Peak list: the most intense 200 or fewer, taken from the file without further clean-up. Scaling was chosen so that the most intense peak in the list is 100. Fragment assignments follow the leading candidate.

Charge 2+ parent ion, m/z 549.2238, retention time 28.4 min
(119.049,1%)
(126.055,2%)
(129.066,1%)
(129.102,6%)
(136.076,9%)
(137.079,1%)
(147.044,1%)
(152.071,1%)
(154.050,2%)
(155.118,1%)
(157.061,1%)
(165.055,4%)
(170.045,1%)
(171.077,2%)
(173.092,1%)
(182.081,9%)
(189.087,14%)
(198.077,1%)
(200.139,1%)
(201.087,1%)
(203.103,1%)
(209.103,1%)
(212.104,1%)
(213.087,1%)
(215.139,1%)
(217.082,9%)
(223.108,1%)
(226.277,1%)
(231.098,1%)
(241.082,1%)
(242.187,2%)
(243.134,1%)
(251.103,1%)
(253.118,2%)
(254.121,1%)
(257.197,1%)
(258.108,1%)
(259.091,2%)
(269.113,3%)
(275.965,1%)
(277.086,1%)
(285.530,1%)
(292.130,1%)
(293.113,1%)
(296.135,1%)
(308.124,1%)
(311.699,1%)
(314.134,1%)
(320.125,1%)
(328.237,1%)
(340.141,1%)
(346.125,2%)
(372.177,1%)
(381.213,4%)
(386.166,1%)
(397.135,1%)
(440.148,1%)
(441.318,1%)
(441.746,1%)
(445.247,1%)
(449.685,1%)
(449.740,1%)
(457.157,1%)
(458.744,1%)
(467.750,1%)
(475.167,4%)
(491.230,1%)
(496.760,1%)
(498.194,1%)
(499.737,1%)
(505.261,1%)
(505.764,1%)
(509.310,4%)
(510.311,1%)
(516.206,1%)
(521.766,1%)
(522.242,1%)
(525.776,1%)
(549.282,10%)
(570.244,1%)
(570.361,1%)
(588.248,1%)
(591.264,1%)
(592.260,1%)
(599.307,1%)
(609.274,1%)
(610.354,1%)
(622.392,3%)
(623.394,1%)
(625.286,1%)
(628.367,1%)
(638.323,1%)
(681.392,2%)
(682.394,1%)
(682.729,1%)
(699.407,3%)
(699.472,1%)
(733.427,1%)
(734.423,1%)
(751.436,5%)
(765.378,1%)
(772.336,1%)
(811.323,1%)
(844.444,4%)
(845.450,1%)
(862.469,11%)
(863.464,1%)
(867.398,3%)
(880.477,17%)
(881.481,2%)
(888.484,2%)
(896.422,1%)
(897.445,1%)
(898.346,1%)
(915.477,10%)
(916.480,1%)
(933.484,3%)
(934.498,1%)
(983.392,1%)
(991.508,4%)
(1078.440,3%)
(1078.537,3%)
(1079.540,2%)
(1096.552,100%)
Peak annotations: 182.081 y1+; 269.113 y2+; 258.108 b2+; 516.206 b5+; 251.103 y2-H2O+; 241.082 b2-NH3+; 498.194 b5-H2O+; 811.323 b8-H2O+; 898.346 b9-H2O+; 136.076 imm(Y); 137.079 imm(Y) M+1
Proposed sequence: QESNGPTDSY
Reliability: 60%
Likely co-fragmented peptide: SEEELKKAY, charge 2, m/z 548.78; its peaks: 217.082 b2+; 253.118 y2+; 346.125 b3+; 381.213 y3+; 475.167 b4+; 509.310 y4+; 588.248 b5+; 622.392 y5+; 751.436 y6+; 844.444 b7+; 880.477 y7+; 915.477 b8+

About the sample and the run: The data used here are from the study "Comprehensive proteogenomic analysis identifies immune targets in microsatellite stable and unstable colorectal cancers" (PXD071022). Biological source: Homo sapiens. Experimental condition: material: primary tumor tissue (sigmoid colon); clinical group: colon adenocarcinoma; extract: HLA class I peptides (W6/32 immunoprecipitation). A protease was not used on the sample before the peptides were measured. Tandem mass spectra were obtained on Orbitrap Ascend.